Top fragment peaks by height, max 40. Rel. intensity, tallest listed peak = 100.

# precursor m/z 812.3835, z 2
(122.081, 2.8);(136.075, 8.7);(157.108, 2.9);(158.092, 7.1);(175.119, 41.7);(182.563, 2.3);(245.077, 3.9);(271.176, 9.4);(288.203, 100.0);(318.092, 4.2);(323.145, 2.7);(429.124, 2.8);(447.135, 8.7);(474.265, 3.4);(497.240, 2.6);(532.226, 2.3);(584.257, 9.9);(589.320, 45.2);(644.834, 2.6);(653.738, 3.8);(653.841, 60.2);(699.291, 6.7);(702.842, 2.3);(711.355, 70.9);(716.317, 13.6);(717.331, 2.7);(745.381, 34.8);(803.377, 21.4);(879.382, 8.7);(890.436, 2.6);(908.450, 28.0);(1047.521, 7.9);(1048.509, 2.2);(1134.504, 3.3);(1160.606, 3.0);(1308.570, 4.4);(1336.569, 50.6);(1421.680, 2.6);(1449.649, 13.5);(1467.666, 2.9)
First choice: SDDELRYPSSGELR
Posterior probability: 99%
Modified residues: none; Formula: C67H106N20O27; Error: -0.7 ppm; Cleavages seen: 8 of 13; Neutral mass: 1622.752 Da; Order taken from the database: S1-D2, L5-R6, P8-S10, G11-E12
Ion assignments:
136.075 → immonium Y
157.108 → y(1)-H2O
158.092 → y(1)-NH3
175.119 → y(1)
245.077 → int. DE
271.176 → y(2)-NH3
288.203 → y(2)
318.092 → b(3)
429.124 → b(4)-H2O
447.135 → b(4)
474.265 → y(4)
589.320 → y(10)^2
644.834 → y(11)-H2O^2
653.841 → y(11)^2
699.291 → b(6)-NH3
702.842 → y(12)-NH3^2
711.355 → y(12)^2
716.317 → b(6)
745.381 → y(7)
803.377 → precursor-H2O^2
879.382 → b(7)
890.436 → y(8)-H2O
908.450 → y(8)
1047.521 → y(9)-NH3
1160.606 → y(10)-NH3
1308.570 → a(12)
1336.569 → b(12)
1449.649 → b(13)

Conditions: This sample is of Phormidium sp. OSCR origin. Experimental condition: material: cell pellet; treatment: 13C-bicarbonate (2% 13C); setting: stirred photobioreactor, 16:8 h light:dark. Proteins were proteolysed with trypsin. Measured on Q Exactive (HCD).